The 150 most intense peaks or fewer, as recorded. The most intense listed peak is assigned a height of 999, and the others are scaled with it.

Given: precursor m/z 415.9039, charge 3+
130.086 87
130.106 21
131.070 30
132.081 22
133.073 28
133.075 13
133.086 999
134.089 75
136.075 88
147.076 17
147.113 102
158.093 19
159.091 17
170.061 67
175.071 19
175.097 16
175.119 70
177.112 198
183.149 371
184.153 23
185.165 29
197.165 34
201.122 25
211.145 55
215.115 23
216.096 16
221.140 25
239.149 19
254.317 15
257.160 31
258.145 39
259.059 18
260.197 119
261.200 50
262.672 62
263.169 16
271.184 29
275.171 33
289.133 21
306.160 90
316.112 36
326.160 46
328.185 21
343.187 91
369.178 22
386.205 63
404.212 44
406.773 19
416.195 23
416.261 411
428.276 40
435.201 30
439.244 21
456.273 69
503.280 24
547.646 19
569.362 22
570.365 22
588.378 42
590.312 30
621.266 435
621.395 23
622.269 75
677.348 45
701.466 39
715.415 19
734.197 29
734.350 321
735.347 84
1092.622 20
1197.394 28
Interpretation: WRIISSVEQK
ID confidence: confident, 99%
Calculated monoisotopic mass: 1244.6877 Da
Precursor mass error: +1.7 ppm
Intensity explained: 15%
Bond coverage: 8 of 9
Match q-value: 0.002
Observed mass: 1244.690 Da
Identified fragments:
y(1)-NH3 130.086
y(1) 147.113
immonium W 159.091
y(2)-H2O 257.160
y(2)-NH3 258.145
y(2) 275.171
b(2)-NH3 326.160
b(2) 343.187
y(3)-H2O 386.205
y(3) 404.212
a(3) 428.276
b(3)-NH3 439.244
b(3) 456.273
y(4) 503.280
b(4) 569.362
y(5) 590.312
y(6) 677.348

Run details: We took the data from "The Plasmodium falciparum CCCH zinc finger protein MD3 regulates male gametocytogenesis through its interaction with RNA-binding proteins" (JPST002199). Sample details: organism: Plasmodium falciparum. Proteolysis: trypsin. The method of fragmentation was HCD.